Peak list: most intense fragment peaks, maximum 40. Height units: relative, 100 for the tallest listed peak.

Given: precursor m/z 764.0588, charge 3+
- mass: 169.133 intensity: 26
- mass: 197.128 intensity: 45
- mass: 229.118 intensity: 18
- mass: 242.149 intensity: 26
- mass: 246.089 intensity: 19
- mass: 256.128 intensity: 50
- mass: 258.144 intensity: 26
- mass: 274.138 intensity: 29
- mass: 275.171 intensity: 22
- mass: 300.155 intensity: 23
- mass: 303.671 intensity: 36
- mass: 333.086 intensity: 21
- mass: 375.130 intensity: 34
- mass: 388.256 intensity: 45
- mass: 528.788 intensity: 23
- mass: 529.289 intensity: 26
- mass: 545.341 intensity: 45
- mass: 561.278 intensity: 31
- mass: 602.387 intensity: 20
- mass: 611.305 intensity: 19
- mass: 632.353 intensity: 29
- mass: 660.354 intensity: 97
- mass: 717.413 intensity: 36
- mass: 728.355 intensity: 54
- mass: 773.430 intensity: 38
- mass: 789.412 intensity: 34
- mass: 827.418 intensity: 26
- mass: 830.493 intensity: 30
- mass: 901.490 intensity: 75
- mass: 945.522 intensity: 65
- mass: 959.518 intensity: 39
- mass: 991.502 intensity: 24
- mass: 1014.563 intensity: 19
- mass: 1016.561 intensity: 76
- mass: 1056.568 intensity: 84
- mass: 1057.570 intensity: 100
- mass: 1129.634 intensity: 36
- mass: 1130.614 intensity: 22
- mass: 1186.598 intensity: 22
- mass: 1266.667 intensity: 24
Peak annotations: 1016.561: y9+, 945.522: y8+, 256.128: b3-H2O+, 388.256: y3+, 717.413: y6+, 1129.634: y10+, 830.493: y7+, 274.138: b3+, 258.144: y2-NH3+, 242.149: internal GAL, 300.155: internal LAD, 275.171: y2+, 333.086: internal C[+57.0215]GD, 602.387: y5+
Best match: SSVLAC[+57.0215]GDVGSGALADLDTIIQK (90%)
Mods: carbamidomethylation on C6; Mass error: +1.0 ppm; Species: Streptococcus mutans; Residues whose order the peaks leave open: S1-V3, L4-A13, T19-I20, Q22-K23
Further peaks fit a co-eluting peptide: MNEIIKNFIEPGLEDLAVSR (3+), giving 246.089: b2+, 375.130: b3+, 545.341: y5+, 789.412: y7+, 959.518: y9+, 1056.568: y10+

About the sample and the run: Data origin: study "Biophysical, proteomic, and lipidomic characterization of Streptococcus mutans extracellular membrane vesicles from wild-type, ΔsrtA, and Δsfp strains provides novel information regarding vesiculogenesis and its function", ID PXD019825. Sample organism: Streptococcus mutans serotype C. Sample details: material: cytoplasmic membrane; medium: Terleckyj defined medium; genotype: wild type. The enzyme used for digestion was trypsin. Measured on Q Exactive HF.